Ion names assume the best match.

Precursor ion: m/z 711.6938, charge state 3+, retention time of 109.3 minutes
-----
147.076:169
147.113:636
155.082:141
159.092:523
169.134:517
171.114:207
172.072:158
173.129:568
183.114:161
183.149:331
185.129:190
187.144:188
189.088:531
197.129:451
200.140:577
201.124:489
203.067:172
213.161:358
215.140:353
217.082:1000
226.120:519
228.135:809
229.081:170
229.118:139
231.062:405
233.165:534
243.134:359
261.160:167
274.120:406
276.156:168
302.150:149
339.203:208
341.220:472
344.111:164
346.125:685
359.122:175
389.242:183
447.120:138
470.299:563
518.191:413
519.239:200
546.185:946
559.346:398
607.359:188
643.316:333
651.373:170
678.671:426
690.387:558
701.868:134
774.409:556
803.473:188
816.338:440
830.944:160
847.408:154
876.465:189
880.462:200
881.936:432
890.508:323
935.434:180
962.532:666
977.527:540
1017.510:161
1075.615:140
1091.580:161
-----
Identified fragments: y1 = 147.113, a2 = 169.134, b2 = 197.129, y2 = 276.156, y3 = 389.242, y5 = 559.346, y18^3 = 678.671, y6 = 690.387, y7 = 803.473, y8 = 890.508, y18^2 = 1017.510, y10 = 1091.580
Candidate: VPC(+57.02)DEKEALNSSLMGLLEK
Assignment confidence: firm
Modified residues: carbamidomethylation on C3 | Molecular formula: C90H153N23O32S2 | Precursor error: +4.8 ppm | Share of listed intensity explained: 19% | Backbone bonds with an ion: 10 of 18 | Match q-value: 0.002 | Source protein: Rab GDP dissociation inhibitor (NEMVEDRAFT_v1g163393, A7RW44) | Protein positions: 122-140 | Observed mass: 2132.060 Da | Residues whose order the peaks leave open: C3-L9, N10-S11, G15-L16

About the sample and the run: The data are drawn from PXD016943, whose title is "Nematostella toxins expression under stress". Biological source: Nematostella vectensis. Three female polyps per tube frozen in liquid nitrogen, lysed in 8 M urea/400 mM ammonium bicarbonate, centrifuged, BCA assay; 10 µg protein analysed by LC-MS/MS on Q Exactive Plus, label-free quantification, technical triplicates. The sample: material: whole polyps (3 females pooled); strain: North Carolina population; treatment: control (20 °C, normal conditions). Enzymatic digestion was performed using trypsin. Fragmented by HCD.